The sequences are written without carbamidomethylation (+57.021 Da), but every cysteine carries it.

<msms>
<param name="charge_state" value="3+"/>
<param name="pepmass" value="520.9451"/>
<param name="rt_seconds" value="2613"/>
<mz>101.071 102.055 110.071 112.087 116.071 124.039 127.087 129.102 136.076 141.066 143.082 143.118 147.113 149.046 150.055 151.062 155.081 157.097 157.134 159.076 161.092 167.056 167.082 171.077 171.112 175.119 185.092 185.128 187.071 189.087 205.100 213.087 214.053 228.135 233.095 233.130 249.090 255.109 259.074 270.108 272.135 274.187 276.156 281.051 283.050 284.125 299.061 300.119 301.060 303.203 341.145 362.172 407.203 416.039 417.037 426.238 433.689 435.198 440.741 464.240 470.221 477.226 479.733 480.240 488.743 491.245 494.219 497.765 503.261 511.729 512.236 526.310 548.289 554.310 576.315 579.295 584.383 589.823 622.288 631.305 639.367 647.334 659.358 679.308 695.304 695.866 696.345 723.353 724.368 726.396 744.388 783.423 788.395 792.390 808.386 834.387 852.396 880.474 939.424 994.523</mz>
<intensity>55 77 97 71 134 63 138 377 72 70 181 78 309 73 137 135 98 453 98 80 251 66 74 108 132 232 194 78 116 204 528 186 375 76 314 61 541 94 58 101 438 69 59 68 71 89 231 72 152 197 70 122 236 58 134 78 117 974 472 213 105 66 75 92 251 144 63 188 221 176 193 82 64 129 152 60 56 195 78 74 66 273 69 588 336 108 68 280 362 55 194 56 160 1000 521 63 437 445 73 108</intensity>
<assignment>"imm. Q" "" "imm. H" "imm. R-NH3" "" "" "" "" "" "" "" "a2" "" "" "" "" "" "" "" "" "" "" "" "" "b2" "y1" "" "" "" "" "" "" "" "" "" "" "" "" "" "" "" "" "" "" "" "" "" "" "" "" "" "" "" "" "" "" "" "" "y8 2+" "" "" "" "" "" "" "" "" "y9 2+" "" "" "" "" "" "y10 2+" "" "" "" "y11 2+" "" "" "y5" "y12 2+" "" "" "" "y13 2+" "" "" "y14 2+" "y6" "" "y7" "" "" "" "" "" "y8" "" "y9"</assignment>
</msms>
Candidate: LGPDALNPGSQAHKR [confident]
Chemical formula: C66H109N23O21
Monoisotopic mass: 1559.8168 Da
Precursor mass error: -2.2 ppm
Share of listed intensity explained: 17%
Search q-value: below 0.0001
Looks chimeric with: TM(+15.99)LGMSQEK (2+), giving y1 147.113, b2 249.090, y2 276.156, b3 362.172, y4 491.245, y5 622.288, y6 679.308, y7 792.390, y8 939.424

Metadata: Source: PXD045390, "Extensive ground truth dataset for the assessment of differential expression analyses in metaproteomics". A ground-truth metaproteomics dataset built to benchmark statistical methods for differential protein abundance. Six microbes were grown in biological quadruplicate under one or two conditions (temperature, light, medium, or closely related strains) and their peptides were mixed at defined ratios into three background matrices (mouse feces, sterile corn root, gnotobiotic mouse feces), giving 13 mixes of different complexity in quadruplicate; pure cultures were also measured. The proteins had been digested by trypsin. Acquired on Orbitrap Exploris 480 with HCD.